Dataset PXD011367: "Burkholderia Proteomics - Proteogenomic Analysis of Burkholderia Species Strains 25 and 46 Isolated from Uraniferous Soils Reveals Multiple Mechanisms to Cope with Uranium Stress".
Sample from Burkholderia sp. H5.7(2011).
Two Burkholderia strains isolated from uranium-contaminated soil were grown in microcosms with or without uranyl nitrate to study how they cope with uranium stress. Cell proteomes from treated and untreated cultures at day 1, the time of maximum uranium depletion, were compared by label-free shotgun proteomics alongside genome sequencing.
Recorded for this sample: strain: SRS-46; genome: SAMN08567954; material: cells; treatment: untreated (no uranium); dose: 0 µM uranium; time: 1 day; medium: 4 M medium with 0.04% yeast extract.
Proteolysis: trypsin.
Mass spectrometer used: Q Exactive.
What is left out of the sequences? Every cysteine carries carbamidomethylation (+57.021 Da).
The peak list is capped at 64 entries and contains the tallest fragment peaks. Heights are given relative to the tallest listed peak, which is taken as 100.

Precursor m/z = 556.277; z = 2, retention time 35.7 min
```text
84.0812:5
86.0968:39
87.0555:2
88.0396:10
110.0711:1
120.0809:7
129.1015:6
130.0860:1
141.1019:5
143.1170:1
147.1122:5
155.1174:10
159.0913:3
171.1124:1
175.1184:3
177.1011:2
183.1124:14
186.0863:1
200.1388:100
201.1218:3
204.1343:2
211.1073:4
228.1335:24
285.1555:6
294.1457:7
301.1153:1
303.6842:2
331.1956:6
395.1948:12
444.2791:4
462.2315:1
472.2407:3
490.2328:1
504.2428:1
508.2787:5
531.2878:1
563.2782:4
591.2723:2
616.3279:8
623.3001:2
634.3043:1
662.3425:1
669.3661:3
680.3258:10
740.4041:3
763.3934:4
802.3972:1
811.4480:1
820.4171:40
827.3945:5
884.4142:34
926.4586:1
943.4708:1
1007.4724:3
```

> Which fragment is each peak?
147.11 is y1; 294.15 is y2; 395.19 is y3; 508.28 is y4; 623.30 is y5; 680.33 is y6; 827.39 is y7; 884.41 is y8; 228.13 is b2; 285.16 is b3; 129.10 is y1-H2O; 130.09 is y1-NH3; 331.20 is y3-CH4SO; 444.28 is y4-CH4SO; 616.33 is y6-CH4SO; 763.39 is y7-CH4SO; 820.42 is y8-CH4SO; 211.11 is b2-NH3; 87.06 is a1; 200.14 is a2; 143.12 is int. IG-CO; 171.11 is int. IG; 84.08 is imm K-NH3; 86.10 is imm L/I; 88.04 is imm D; 120.08 is imm F

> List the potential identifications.
NIGFGDITM[Oxidation]K
Probability correct: 0.99

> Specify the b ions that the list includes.
b2 and b3.